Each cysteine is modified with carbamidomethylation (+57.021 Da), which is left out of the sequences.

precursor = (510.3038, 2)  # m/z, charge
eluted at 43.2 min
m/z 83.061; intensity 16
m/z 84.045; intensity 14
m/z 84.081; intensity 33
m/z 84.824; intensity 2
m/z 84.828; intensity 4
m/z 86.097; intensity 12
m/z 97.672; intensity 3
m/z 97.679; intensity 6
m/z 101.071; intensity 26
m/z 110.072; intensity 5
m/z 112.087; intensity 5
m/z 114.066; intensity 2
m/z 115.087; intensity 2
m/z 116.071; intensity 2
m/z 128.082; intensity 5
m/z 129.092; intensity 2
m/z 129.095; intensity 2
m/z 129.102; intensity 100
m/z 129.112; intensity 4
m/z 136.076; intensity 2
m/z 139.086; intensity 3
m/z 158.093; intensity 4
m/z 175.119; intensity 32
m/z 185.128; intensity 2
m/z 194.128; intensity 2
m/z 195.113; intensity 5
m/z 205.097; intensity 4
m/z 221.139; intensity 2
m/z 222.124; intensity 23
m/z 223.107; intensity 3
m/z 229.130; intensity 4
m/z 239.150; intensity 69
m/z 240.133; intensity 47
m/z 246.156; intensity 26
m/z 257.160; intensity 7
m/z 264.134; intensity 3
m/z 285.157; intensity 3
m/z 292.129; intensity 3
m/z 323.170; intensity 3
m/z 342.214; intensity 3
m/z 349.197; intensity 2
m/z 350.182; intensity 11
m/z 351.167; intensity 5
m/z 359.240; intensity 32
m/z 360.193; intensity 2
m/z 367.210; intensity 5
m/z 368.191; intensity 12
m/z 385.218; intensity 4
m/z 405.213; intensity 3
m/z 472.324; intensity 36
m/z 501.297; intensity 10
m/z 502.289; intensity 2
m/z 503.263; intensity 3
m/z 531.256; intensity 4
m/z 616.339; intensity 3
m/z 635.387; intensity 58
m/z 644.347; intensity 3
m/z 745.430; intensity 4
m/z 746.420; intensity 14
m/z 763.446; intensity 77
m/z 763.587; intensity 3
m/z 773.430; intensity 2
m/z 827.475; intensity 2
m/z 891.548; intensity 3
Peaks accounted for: 175.12 = y1+, 246.16 = y2+, 359.24 = y3+, 472.32 = y4+, 635.39 = y5+, 763.45 = y6+, 891.55 = y7+, 257.16 = b2+, 385.22 = b3+, 158.09 = y1-NH3+, 229.13 = y2-NH3+, 342.21 = y3-NH3+, 746.42 = y6-NH3+, 239.15 = b2-H2O+, 240.13 = b2-NH3+, 367.21 = b3-H2O+, 368.19 = b3-NH3+, 531.26 = b4-NH3+, 827.48 = b7-H2O+, 101.07 = a1+, 501.30 = precursor-H2O++, 185.13 = LA internal, 264.13 = QY-CO internal, 292.13 = QY internal, 405.21 = QYL internal, 84.05 = immonium Q-NH3, 84.08 = immonium K-NH3, 86.10 = immonium L/I, 112.09 = immonium R-NH3, 129.11 = immonium R, 136.08 = immonium Y
First choice: QKQYLLAR
Conf.: 0.99
Mods: none
Chemical formula: C46H78N14O12
Calculated mass: 1018.5924 Da
Precursor error: +0.7 ppm
Explained intensity: 70%
Backbone bonds with an ion: 7 of 7
Protein match: Small ribosomal subunit protein mS29 (LtaPh_1200400, A0A640KGW8)
Position in protein: 476-483
Protein's organism: Leishmania tarentolae
Stretches of unproven order: none

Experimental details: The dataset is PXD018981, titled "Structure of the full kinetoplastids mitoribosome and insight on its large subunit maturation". The study covers Leishmania tarentolae and Trypanosoma cruzi cruzi. Protein cleavage by trypsin. Instrument used: Q Exactive. Fragmentation used: HCD.